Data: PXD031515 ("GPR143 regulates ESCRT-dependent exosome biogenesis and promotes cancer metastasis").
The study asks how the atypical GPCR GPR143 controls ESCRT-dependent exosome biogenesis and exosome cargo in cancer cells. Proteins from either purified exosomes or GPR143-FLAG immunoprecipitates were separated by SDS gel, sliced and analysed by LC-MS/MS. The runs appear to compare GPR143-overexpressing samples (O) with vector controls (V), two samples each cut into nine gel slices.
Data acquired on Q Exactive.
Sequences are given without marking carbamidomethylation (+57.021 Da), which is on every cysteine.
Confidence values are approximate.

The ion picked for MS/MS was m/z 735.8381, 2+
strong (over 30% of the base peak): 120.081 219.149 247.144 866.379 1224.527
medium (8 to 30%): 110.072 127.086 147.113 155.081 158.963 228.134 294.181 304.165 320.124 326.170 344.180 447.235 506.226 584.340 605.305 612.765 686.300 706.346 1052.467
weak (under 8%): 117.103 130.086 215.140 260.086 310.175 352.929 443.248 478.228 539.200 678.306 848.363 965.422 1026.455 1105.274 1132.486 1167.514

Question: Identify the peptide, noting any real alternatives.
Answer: VFGDSVCTGTHYK
How sure: secure
Close rivals: none

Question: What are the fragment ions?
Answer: 147.11 (y1), 310.18 (y2), 447.24 (y3), 706.35 (y6), 1052.47 (y9), 1167.51 (y10), 1224.53 (y11), 612.77 (y11++), 686.30 (y12++), 247.14 (b2), 304.17 (b3), 506.23 (b5), 605.31 (b6), 866.38 (b8), 130.09 (y1-NH3), 848.36 (b8-H2O), 219.15 (a2), 478.23 (a5), 260.09 (GDS internal), 320.12 (FGD internal), 110.07 (Imm-H), 120.08 (Imm-F)

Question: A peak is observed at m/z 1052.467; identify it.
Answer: m/z 1052.467 is labelled y9, which refers to the last 9 residues (SVCTGTHYK), charge 1+.

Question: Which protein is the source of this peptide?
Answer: Ras-associating and dilute domain-containing protein (RADIL, Q96JH8), residues 67 to 79.

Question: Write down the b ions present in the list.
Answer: b2, b3, b5, b6 and b8.